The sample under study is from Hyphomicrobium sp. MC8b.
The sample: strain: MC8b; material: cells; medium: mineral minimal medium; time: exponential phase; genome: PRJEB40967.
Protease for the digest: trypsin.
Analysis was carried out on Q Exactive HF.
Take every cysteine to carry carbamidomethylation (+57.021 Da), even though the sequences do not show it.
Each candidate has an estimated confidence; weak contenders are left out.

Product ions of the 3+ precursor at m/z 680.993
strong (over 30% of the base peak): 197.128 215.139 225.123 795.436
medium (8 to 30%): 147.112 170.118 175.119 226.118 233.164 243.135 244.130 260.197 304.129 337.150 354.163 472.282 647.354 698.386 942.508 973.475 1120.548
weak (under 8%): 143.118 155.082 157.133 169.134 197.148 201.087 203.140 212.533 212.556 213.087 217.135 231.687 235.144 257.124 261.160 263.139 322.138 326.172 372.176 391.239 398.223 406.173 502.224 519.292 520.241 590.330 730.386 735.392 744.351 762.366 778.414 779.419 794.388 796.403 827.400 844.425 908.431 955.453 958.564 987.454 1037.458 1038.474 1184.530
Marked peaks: 147.112 y_1, 215.139 a_2, 225.123 b_2-H2O, 243.135 b_2, 257.124 internal-GAQ, 260.197 y_2, 354.163 b_3-H2O, 372.176 b_3, 391.239 y_3, 519.292 y_4, 520.241 internal-EDKF, 590.330 y_5, 647.354 y_6, 730.386 y_7-CH4SO, 794.388 y_7, 908.431 y_8, 973.475 y_9-CH4SO, 987.454 b_8-NH3, 1037.458 y_9, 1120.548 y_10-CH4SO, 1184.530 y_10
Top candidate: EIELEDKFENM[Oxidation]GAQMLK (prob. 99%)
Modifications: oxidation on M11 | Elemental formula: C87H141N21O31S2 | Calculated mass: 2039.9544 Da | Neutral mass: 2039.957 Da